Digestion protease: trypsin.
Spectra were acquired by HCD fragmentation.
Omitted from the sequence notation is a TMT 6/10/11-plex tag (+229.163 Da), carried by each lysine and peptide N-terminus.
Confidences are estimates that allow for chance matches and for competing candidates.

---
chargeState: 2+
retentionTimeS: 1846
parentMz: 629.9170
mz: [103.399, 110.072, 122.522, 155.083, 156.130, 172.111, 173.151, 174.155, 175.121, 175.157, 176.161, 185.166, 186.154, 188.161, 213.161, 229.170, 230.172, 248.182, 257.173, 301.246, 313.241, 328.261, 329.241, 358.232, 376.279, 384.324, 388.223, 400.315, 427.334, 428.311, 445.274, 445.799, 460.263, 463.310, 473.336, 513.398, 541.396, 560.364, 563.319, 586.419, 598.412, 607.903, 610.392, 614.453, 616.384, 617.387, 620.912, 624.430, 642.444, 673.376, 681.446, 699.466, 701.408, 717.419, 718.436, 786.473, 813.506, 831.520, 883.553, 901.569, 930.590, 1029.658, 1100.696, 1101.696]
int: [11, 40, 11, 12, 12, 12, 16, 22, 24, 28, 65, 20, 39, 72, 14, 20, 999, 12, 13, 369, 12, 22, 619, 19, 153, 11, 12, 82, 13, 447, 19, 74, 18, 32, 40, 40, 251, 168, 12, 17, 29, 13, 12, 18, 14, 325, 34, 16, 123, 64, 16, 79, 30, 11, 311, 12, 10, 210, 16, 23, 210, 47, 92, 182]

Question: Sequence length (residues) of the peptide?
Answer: 8 residues long.

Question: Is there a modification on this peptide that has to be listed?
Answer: No modifications to list.

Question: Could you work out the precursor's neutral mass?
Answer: The neutral mass is 1257.819 Da, from (m/z − 1.00728) × 2.

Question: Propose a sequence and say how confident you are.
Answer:
  VVLTGPSK (confidence 0.99)

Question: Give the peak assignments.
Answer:
- 155.083: internal GP
- 185.166: internal VL-CO
- 213.161: internal VL
- 230.172: intact tag
- 301.246: a1
- 329.241: b1
- 376.279: y1
- 400.315: a2
- 428.311: b2
- 463.310: y2
- 513.398: a3
- 541.396: b3
- 560.364: y3
- 614.453: a4
- 617.387: y4
- 620.912: precursor-H2O++
- 624.430: b4-H2O
- 642.444: b4
- 699.466: b5
- 701.408: y5-NH3
- 718.436: y5
- 813.506: y6-H2O
- 831.520: y6
- 883.553: b7
- 930.590: y7

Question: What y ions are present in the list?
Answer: y1, y2, y3, y4, y5, y6 and y7.